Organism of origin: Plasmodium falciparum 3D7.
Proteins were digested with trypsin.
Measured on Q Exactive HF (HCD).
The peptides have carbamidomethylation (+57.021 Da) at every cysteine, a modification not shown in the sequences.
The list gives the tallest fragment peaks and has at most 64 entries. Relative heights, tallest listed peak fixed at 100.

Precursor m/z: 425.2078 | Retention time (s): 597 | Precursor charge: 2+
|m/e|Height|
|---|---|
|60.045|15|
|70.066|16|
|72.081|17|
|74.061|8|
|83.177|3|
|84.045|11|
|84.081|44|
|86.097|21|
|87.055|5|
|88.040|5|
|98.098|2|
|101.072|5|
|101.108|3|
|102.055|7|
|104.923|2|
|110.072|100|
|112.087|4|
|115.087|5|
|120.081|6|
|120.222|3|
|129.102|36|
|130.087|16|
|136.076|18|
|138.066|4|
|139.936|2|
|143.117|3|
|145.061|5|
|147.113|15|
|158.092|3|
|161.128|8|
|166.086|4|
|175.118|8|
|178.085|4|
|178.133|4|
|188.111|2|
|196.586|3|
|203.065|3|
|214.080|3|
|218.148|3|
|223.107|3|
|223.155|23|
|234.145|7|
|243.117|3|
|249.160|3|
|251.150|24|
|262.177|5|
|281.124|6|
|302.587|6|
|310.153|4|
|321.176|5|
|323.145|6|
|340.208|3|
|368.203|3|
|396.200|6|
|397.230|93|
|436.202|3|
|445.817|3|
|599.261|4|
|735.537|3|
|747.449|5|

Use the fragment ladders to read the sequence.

The precursor at m/z 425.2078, charge 2+, has a neutral mass of 848.401 Da.

y ions read from the C-terminal end; the starting point is water plus a proton (19.018):
y1 147.113: +128.095 = K
y2 234.145: +87.032 = S
y3 321.176: +87.031 = S
y4 436.202: +115.026 = D
y5 599.261: +163.059 = Y
Beyond the last y ion, up to the whole peptide (MH+): 250.15 = tentatively H + L/I, order unknown

Putting the steps together: <250.15>YDSSK. This is not a full sequence.

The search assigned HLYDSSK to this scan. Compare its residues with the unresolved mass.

250.15: HL, 250.143 by calculation
Calculated mass 848.403 Da; observed 848.401 Da.

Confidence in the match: near certain, 99%
Peak annotations:
| m/z | ion |
|---|---|
| 60.045 | immonium S |
| 84.081 | immonium K-NH3 |
| 86.097 | immonium L/I |
| 88.040 | immonium D |
| 101.108 | immonium K |
| 110.072 | immonium H |
| 129.102 | y1-H2O |
| 130.087 | y1-NH3 |
| 136.076 | immonium Y |
| 147.113 | y1 |
| 223.155 | a2 |
| 234.145 | y2 |
| 251.150 | b2 |
| 321.176 | y3 |
| 396.200 | b3-H2O |
| 436.202 | y4 |
| 599.261 | y5 |